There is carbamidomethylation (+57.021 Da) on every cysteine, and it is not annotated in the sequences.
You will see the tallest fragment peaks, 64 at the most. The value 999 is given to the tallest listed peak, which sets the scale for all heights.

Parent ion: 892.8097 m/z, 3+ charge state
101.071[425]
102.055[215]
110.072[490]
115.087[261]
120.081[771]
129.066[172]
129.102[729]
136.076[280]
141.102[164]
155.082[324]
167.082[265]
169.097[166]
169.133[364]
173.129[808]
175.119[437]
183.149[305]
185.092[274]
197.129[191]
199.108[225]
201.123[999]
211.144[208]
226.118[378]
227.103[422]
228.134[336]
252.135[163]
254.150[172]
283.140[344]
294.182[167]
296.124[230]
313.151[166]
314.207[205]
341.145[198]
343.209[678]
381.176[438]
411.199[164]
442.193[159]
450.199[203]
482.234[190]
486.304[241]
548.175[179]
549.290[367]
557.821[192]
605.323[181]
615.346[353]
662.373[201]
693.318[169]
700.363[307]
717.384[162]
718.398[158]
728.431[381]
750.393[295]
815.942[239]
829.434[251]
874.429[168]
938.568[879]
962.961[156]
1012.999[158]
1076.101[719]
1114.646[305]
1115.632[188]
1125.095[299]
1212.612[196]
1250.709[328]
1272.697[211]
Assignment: no confident match
Precursor neutral mass: 2675.407 Da

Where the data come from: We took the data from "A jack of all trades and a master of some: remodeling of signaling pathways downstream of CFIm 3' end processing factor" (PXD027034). Material from Homo sapiens was analysed. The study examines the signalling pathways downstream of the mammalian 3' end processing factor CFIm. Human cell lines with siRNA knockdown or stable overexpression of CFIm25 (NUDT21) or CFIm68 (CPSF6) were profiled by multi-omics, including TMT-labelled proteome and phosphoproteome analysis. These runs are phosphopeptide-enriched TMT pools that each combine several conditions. The instrument used was Q Exactive HF.